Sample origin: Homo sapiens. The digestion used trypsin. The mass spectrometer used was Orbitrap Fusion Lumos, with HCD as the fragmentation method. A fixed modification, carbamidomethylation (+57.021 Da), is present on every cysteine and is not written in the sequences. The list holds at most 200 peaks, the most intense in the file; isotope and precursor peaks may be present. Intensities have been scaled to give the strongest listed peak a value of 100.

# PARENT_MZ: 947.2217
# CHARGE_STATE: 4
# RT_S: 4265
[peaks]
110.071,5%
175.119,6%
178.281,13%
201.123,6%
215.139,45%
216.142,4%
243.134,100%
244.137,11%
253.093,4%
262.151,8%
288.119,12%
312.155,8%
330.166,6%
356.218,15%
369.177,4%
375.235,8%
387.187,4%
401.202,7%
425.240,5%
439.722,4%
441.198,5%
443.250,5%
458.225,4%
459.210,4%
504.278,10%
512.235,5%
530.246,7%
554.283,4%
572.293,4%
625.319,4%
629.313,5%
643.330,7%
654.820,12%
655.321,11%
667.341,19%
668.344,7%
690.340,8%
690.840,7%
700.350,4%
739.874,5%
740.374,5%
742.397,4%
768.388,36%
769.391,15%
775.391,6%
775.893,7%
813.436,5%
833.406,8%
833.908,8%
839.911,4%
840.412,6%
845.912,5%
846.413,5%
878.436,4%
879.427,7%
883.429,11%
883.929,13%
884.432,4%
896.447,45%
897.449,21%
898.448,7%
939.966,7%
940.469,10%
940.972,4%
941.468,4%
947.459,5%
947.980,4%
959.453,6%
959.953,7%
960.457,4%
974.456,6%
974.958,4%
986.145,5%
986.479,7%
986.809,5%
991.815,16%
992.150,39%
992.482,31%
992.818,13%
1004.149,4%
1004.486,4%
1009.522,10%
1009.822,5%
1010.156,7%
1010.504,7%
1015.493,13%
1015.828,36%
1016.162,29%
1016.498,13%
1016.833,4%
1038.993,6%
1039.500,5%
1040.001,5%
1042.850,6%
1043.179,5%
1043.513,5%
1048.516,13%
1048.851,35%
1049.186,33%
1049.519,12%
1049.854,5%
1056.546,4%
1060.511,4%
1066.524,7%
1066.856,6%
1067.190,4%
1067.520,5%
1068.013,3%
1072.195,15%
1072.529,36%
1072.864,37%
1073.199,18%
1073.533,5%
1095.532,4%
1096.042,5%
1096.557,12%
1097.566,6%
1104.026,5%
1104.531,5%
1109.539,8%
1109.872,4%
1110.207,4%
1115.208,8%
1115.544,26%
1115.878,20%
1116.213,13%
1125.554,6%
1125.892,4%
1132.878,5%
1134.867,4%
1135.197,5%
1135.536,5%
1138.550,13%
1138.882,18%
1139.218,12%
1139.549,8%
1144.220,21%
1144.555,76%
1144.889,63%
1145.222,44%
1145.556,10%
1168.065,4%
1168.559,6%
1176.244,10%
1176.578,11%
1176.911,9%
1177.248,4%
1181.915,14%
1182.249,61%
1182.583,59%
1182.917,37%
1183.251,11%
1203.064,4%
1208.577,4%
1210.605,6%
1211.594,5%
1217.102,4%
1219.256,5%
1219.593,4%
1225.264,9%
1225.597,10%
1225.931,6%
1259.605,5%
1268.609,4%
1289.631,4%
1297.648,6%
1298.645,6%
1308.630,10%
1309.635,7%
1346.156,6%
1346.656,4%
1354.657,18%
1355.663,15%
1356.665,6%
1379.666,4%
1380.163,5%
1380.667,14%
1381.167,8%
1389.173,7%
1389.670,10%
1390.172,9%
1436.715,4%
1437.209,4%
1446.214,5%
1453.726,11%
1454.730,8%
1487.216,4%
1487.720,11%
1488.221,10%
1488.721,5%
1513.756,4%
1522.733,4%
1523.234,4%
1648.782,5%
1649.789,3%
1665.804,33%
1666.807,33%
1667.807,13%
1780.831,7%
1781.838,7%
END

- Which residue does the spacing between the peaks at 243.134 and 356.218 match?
  Taking the difference yields 113.084, in agreement with leucine or isoleucine (L/I), residue mass 113.084.

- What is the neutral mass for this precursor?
  Mass (neutral) 3784.858 Da, computed as (m/z − 1.00728) × 4.

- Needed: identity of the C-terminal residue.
  R, that is, arginine.

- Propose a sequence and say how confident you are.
  LEISEAVAPGTRFPLESAHDPDVGSNSLQTYELSR
Est. probability: 99%
Next best: none in contention

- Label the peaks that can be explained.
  [(243.134, "b_2"), (1144.555, "y_32^3+ isotope"), (1144.889, "y_32^3+ 2nd isotope"), (215.139, "a_2"), (896.447, "y_7"), (1145.222, "y_32^3+ 3rd isotope"), (992.150, "y_27^3+ isotope"), (1072.864, "y_30^3+ 2nd isotope"), (1072.529, "y_30^3+ isotope"), (768.388, "y_6"), (1015.828, "y_28^3+ isotope"), (1048.851, "y_29^3+ isotope"), (1666.807, "y_15 isotope"), (1665.804, "y_15"), (1049.186, "y_29^3+ 2nd isotope"), (992.482, "y_27^3+ 2nd isotope"), (1016.162, "y_28^3+ 2nd isotope"), (1115.544, "y_31^3+ isotope"), (1144.220, "y_32^3+"), (897.449, "y_7 isotope"), (1115.878, "y_31^3+ 2nd isotope"), (667.341, "y_5"), (1073.199, "y_30^3+ 3rd isotope"), (1354.657, "y_12"), (991.815, "y_27^3+"), (356.218, "b_3"), (1072.195, "y_30^3+"), (769.391, "y_6 isotope"), (1355.663, "y_12 isotope"), (1181.915, "y_33^3+"), (1380.667, "b_27-NH3^2+"), (1048.516, "y_29^3+"), (1667.807, "y_15 2nd isotope"), (1015.493, "y_28^3+"), (992.818, "y_27^3+ 3rd isotope"), (1016.498, "y_28^3+ 3rd isotope"), (1116.213, "y_31^3+ 3rd isotope"), (1096.557, "y_9"), (288.119, "internal-SEA"), (1049.519, "y_29^3+ 3rd isotope"), (244.137, "b_2 isotope"), (1487.720, "y_27^2+ isotope"), (1453.726, "y_13"), (1009.522, "y_8"), (504.278, "y_4"), (1389.670, "b_27^2+ isotope"), (1488.221, "y_27^2+ 2nd isotope"), (1390.172, "b_27^2+ 2nd isotope"), (1381.167, "b_27-NH3^2+ isotope"), (375.235, "y_3"), (312.155, "internal-PDV"), (262.151, "y_2"), (1454.730, "y_13 isotope"), (1115.208, "y_31^3+"), (833.406, "y_15^2+"), (833.908, "y_15^2+ isotope"), (898.448, "y_7 2nd isotope"), (643.330, "b_6"), (879.427, "y_7-NH3"), (1781.838, "y_16 isotope"), (668.344, "y_5 isotope"), (959.953, "y_17^2+ isotope"), (1389.173, "b_27^2+"), (401.202, "internal-ISEA"), (1780.831, "y_16"), (1356.665, "y_12 2nd isotope"), (1297.648, "y_11"), (1210.605, "y_10"), (201.123, "internal-IS"), (959.453, "y_17^2+"), (1097.566, "y_9 isotope"), (1298.645, "y_11 isotope"), (330.166, "internal-EIS"), (175.119, "y_1"), (813.436, "b_8"), (443.250, "b_4"), (1648.782, "y_15-NH3"), (1488.721, "y_27^2+ 3rd isotope"), (425.240, "b_4-H2O"), (110.071, "imm. H"), (878.436, "y_7-H2O"), (387.187, "internal-SEAV"), (1523.234, "y_28^2+ isotope"), (253.093, "internal-HD"), (742.397, "b_7"), (1522.733, "y_28^2+"), (216.142, "a_2 isotope"), (439.722, "y_7-H2O^2+"), (1487.216, "y_27^2+"), (459.210, "internal-EISE"), (960.457, "y_17^2+ 2nd isotope"), (572.293, "b_5"), (554.283, "b_5-H2O"), (625.319, "b_6-H2O"), (369.177, "internal-PDVG"), (1649.789, "y_15-NH3 isotope")]

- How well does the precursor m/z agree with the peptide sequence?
  The calculated m/z is 947.2209, so the error is +0.9 ppm.

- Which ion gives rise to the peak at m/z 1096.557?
  The signal at m/z 1096.557 is annotated y_9: the last 9 residues (SLQTYELSR), charge 1+.